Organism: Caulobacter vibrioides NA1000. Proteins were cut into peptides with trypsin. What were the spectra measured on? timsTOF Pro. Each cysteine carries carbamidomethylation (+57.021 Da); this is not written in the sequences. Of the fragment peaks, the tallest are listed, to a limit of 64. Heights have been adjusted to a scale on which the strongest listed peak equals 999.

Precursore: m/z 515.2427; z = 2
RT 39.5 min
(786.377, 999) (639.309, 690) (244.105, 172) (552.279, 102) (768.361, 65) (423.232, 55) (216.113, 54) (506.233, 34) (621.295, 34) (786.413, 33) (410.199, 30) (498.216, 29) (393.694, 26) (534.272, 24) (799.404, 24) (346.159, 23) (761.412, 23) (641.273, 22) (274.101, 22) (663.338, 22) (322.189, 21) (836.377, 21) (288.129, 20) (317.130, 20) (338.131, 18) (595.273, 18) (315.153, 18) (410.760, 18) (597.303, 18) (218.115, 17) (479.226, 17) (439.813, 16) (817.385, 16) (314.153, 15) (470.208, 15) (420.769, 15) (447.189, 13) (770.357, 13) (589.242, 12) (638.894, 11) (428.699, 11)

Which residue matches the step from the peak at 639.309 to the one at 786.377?
Subtraction gives 147.068, which matches the residue mass of phenylalanine (F) (147.068).

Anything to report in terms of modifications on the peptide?
Negative.

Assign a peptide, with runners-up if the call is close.
1. GWFSETFR [0.99]

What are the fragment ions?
{"216.11": "a2", "244.11": "b2", "322.19": "y2", "393.69": "y6²⁺", "423.23": "y3", "506.23": "precursor-H2O²⁺", "534.27": "y4-H2O", "552.28": "y4", "589.24": "b5-H2O", "621.30": "y5-H2O", "639.31": "y5", "768.36": "y6-H2O", "786.38": "y6"}

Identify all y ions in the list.
y2, y3, y4, y5 and y6.

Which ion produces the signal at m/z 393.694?
For m/z 393.694, the assignment is y6²⁺: the last 6 residues (FSETFR), charge 2+.

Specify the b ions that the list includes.
b2.